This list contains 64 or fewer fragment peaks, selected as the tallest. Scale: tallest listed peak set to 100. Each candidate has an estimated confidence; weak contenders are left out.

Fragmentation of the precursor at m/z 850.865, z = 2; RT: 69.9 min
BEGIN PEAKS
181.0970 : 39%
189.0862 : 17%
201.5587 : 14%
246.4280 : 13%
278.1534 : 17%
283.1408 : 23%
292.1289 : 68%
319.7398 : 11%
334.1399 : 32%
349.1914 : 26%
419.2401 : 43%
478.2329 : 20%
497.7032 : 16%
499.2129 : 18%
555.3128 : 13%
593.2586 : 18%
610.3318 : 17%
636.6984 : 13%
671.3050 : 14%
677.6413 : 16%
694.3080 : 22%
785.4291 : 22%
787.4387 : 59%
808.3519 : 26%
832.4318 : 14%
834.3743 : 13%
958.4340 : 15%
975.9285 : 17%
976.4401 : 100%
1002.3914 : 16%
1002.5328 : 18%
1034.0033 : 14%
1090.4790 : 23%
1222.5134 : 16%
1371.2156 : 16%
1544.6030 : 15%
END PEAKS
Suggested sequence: STYQMNPANTDEAMK (99%)
Chemical formula: C69H109N19O27S2
Calculated mass: 1699.7182 Da
Share of listed intensity explained: 42%
Bonds covered: 9 of 14
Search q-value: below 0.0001
Protein: Delta-aminolevulinic acid dehydratase (hemB, Q8KCJ0)
Location: 223-237
Protein's organism: Chlorobaculum tepidum
Marked peaks: 189.0862: b2, 278.1534: y2, 283.1408: int. NPA, 334.1399: b3-H2O, 349.1914: y3, 478.2329: y4, 499.2129: int. PANTD, 593.2586: y5, 694.3080: y6, 808.3519: y7, 958.4340: y9-H2O, 976.4401: y9, 1090.4790: y10

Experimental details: Derived from Chlorobaculum tepidum TLS. Conditions of this sample: material: whole cell lysate; time: 40 hours post incubation. Cleavage enzyme: trypsin. Fragmented by HCD.